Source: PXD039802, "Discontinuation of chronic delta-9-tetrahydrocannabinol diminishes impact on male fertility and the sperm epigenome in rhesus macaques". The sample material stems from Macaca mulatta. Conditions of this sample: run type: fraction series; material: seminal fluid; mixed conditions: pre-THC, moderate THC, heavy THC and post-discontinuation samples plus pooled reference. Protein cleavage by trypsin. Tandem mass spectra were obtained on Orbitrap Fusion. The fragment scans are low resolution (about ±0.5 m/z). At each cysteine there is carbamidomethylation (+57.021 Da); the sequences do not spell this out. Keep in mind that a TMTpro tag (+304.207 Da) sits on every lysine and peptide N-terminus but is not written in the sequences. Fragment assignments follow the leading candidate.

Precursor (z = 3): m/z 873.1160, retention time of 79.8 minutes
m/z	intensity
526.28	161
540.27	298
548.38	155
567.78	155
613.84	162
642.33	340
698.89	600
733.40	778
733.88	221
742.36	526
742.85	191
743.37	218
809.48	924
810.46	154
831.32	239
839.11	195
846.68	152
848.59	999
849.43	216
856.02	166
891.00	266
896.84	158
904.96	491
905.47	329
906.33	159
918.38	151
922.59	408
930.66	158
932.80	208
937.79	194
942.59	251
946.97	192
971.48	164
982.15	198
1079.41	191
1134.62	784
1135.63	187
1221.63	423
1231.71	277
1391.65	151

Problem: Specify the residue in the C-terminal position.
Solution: K = lysine.

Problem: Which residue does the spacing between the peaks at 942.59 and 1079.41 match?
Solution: The separation is 136.82, consistent with histidine (H) at residue mass 137.06.

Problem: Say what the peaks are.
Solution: 848.59 = b12++; 809.48 = y4; 1134.62 = y7; 733.40 = b10-H2O++; 698.89 = b9++; 742.36 = b10++; 904.96 = b13++; 1221.63 = y8; 922.59 = y5; 642.33 = b8++; 540.27 = b6++; 942.59 = b5; 1079.41 = b6; 1135.63 = y7 13C; 613.84 = b7++ or y13+++; 567.78 = y7++; 810.46 = y4 13C; 1391.65 = y10

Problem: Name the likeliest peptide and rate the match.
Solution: SVQCYHFGLSPDLPTCK, firm

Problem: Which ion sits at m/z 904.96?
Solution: Ion: b13++. m/z: 904.96. Corresponds to the first 13 residues (SVQCYHFGLSPDL), charge 2+.